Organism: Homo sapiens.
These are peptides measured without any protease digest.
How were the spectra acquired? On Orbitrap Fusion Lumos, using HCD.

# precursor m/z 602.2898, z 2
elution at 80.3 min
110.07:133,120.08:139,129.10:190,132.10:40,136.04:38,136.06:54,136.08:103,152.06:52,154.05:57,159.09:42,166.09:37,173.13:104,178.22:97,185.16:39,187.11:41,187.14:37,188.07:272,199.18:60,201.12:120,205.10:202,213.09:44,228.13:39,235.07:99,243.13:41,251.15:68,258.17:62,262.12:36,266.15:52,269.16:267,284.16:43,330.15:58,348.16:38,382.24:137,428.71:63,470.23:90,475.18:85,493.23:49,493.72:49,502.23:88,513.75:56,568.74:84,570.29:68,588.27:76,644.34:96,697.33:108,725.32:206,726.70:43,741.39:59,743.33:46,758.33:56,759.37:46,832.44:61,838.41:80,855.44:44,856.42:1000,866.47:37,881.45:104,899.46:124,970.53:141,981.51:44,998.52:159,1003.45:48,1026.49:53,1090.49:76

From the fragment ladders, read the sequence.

For precursor m/z 602.2898 and charge 2+: neutral mass 1202.565 Da.

y-ion ladder, read starting at the C-terminus, from H2O plus a proton (19.018):
y1 132.10: +113.08 = L/I
y2 269.16: +137.06 = H
y3 382.24: +113.08 = L/I
y5 644.34: +262.10 = maybe D + F, or M + M; order not shown
y6 759.37: +115.03 = D
y7 856.42: +97.05 = P
y8 1003.45: +147.03 = M(+15.99)
y9 1090.49: +87.04 = S
Between the last y ion and the whole peptide (MH+): 113.08 = L/I

b-ion ladder, read starting at the N-terminus, from a single proton (1.007):
b2 201.12: +200.11 = maybe L/I + S, or T + V; order not shown
b3 348.16: +147.04 = M(+15.99)

Partial sequence: LSM[Oxidation]PD(262.10 Da)LHL. Any L could be I.

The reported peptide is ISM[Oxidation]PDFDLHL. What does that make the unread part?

The gap of 262.10 is FD, calculated 262.095.
The whole peptide comes to 1202.564 Da, against 1202.565 measured.

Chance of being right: 0.99
Ion assignments: H immonium 110.07, F immonium 120.08, y1 132.10, a2 173.13, b2 201.12, internal PD 213.09, internal SM[Oxidation] 235.07, y2-H2O 251.15, y2 269.16, b3-CH4SO 284.16, b3-H2O 330.15, b3 348.16, y3 382.24, y7++ 428.71, y8-CH4SO++ 470.23, internal PDFD 475.18, y8-H2O++ 493.23, y8++ 502.23, precursor-CH4SO++ 570.29, internal PDFDL 588.27, y5 644.34, internal PDFDLH 725.32, b7-CH4SO 758.33, y6 759.37, y7-H2O 838.41, y7 856.42, y8 1003.45, y9-CH4SO 1026.49, y9 1090.49